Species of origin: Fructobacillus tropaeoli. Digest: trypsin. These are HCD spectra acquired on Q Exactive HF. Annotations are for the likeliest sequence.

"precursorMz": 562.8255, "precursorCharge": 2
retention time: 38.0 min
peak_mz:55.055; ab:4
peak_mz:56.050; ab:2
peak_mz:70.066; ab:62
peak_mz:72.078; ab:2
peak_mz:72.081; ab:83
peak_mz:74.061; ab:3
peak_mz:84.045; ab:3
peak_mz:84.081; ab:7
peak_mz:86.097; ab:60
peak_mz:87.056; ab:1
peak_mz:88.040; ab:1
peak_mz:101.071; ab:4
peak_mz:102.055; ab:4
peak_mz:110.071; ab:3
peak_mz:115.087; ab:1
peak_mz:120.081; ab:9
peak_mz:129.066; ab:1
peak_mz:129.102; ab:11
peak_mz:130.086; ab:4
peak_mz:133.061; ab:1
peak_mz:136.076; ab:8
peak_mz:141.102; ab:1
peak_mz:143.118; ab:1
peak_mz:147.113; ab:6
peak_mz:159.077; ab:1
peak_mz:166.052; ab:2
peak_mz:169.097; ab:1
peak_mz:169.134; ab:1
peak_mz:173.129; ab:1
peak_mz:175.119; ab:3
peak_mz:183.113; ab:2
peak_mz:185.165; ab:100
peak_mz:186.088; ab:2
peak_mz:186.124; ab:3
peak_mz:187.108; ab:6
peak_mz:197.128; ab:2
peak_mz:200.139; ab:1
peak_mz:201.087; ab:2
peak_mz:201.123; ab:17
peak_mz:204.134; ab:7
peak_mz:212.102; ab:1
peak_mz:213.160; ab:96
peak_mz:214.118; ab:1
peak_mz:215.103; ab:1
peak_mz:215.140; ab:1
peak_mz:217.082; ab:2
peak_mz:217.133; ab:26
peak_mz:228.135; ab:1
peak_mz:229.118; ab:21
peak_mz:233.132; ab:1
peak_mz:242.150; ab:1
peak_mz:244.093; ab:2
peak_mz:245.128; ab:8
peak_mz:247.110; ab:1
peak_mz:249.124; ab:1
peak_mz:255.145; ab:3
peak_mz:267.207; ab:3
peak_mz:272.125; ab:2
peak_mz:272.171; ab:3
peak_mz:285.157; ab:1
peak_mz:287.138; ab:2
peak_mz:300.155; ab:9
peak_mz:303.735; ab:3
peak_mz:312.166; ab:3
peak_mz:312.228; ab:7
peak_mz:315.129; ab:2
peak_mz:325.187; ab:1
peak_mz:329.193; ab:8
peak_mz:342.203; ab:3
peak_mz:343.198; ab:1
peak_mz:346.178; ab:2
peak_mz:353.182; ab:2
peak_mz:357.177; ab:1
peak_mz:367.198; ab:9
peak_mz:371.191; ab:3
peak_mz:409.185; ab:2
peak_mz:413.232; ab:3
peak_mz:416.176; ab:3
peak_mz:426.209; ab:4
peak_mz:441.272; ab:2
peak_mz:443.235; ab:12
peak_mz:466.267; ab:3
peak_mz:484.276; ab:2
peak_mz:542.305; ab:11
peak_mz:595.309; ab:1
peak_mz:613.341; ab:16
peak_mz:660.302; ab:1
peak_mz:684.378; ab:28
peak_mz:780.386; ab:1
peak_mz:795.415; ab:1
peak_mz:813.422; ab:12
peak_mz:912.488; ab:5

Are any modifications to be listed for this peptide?
No.

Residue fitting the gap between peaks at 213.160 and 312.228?
gap=99.068; residue=valine (V); residue mass=99.068

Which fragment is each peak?
70.07: immonium P; 72.08: immonium V; 84.05: immonium E-H2O; 86.10: immonium L/I; 87.06: immonium N; 102.06: immonium E; 175.12: y1; 185.17: a2; 186.12: int(VN-CO); 201.09: int(EA); 201.12: int(VE-CO); 213.16: b2; 214.12: int(VN); 229.12: int(VE); 242.15: int(AAV); 255.15: y2-NH3; 272.13: int(EAA); 272.17: y2; 285.16: int(AVN); 300.16: int(VEA); 312.17: y3-NH3; 312.23: b3; 329.19: y3; 342.20: int(LVE); 371.19: int(VEAA); 426.21: y4-NH3; 441.27: b4; 443.24: y4; 542.31: y5; 613.34: y6; 684.38: y7; 795.42: y8-H2O; 813.42: y8; 912.49: y9

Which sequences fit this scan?
VLVEAAVNGPR (99%)